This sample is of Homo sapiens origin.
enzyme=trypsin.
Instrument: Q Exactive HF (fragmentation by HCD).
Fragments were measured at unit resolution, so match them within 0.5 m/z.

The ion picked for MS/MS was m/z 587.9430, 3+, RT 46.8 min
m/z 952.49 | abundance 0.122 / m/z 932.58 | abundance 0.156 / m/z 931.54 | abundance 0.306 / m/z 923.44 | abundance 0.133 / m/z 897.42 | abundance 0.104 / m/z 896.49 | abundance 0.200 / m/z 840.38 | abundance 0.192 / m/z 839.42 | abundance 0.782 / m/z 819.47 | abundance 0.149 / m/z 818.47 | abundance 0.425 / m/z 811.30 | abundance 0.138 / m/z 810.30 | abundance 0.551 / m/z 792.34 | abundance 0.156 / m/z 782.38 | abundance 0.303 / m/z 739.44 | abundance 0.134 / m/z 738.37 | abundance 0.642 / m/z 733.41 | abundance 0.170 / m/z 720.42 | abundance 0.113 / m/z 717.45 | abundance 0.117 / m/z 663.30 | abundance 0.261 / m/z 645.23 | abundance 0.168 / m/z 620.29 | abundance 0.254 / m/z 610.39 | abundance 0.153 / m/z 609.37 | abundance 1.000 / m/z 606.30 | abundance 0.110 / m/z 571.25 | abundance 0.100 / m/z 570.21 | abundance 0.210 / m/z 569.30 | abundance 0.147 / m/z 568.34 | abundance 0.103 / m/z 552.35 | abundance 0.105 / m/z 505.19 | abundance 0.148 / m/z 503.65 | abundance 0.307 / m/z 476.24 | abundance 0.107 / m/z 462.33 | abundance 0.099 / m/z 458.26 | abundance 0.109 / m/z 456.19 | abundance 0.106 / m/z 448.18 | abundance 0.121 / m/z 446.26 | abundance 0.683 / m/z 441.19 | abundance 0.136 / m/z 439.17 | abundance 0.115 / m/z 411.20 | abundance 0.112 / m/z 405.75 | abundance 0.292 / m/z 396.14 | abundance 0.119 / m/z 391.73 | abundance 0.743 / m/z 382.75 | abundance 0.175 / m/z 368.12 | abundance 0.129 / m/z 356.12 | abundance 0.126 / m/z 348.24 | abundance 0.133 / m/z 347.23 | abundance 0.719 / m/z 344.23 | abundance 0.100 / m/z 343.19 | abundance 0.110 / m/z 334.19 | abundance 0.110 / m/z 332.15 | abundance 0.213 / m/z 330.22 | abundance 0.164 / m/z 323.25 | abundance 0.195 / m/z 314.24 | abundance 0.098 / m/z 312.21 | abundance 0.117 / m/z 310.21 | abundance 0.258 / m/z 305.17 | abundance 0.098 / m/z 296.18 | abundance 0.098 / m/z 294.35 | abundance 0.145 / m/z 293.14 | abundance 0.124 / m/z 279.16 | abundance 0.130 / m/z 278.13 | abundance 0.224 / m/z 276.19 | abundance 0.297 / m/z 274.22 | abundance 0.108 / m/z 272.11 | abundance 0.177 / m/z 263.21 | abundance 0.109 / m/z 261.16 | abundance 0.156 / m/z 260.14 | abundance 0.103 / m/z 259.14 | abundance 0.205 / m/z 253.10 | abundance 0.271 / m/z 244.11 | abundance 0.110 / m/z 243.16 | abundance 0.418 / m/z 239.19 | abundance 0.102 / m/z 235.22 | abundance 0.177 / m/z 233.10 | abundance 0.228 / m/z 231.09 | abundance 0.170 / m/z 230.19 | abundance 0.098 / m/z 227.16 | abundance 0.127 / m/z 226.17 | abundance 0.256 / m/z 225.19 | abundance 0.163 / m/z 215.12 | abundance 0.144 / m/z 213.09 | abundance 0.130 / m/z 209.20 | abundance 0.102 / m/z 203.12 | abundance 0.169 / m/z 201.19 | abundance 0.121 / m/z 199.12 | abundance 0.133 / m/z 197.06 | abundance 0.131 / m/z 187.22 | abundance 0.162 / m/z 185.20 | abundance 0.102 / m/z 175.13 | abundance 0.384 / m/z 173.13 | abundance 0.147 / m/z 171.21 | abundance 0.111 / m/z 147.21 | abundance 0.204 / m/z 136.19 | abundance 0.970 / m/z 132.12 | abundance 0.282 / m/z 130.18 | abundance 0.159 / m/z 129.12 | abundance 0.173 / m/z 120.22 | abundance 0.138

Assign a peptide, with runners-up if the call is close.
DHDHTGFLTEYVATR (very strong)

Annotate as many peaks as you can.
imm(Y) (136.19), y1 (175.13), b2 (253.10), y2-NH3 (259.14), y2 (276.19), y3-NH3 (330.22), b6++ (332.15), y3 (347.23), b3 (368.12), b7++ (405.75), y4 (446.26), b8++ (462.33), b4 (505.19), b5 (606.30), y5 (609.37), y5 M+1 (610.39), b6-H2O (645.23), b6 (663.30), y6-H2O (720.42), y6 (738.37), y6 M+1 (739.44), b7 (810.30), b7 M+1 (811.30), y7 (839.42), y7 M+1 (840.38), b8 (923.44), y8 (952.49)

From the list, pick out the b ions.
b2, b3, b4, b5, b6, b7 and b8.

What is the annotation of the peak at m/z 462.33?
The annotation at m/z 462.33 is b8++, which stands for the first 8 residues (DHDHTGFL), charge 2+.

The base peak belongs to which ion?
Ion y5 is the peak at m/z 609.37: the last 5 residues (YVATR), charge 1+.